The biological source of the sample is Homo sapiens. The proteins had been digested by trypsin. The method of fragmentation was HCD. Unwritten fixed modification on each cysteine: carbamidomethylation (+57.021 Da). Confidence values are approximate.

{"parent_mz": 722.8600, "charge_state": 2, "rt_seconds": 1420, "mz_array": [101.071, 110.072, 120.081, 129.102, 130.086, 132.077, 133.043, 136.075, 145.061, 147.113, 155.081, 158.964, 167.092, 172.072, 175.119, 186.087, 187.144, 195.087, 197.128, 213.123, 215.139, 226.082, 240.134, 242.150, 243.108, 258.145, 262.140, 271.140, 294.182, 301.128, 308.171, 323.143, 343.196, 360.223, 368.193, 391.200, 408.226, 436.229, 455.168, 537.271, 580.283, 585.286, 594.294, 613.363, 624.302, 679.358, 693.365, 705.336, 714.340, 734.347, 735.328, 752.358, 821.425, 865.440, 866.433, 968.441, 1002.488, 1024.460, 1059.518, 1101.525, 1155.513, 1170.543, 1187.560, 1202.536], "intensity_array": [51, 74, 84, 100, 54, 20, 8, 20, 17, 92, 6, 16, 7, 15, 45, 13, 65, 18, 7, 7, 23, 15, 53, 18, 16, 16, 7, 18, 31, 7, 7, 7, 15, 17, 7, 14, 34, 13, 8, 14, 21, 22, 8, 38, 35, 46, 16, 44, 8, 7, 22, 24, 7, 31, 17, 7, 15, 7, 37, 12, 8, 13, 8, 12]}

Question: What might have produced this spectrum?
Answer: (+43.01)-TIQGHLQSENFK
Probability: 0.99
Alternatives: -

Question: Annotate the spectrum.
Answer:
129.102: y(1)-18
147.113: y(1)
120.081: imm(F)
110.072: imm(H)
130.086: y(1)-17
240.134: b(2)-18
101.071: imm(Q)
1059.518: y(9)
624.302: y(5)
408.226: y(3)
294.182: y(2)
865.440: y(7)
752.358: y(6)
585.286: y(10)-18^2
735.328: y(6)-17
580.283: b(5)
195.087: int GH
242.150: int IQ
145.061: b(1)
693.365: b(6)
258.145: b(2)
1002.488: y(8)
537.271: y(4)
391.200: y(3)-17
186.087: int QG
436.229: int IQGH
1170.543: y(10)-17
594.294: y(10)^2
714.340: prec-17^2
323.143: int QGH
167.092: int GH-28
821.425: b(7)
368.193: b(3)-18
734.347: y(6)-18
308.171: int GHL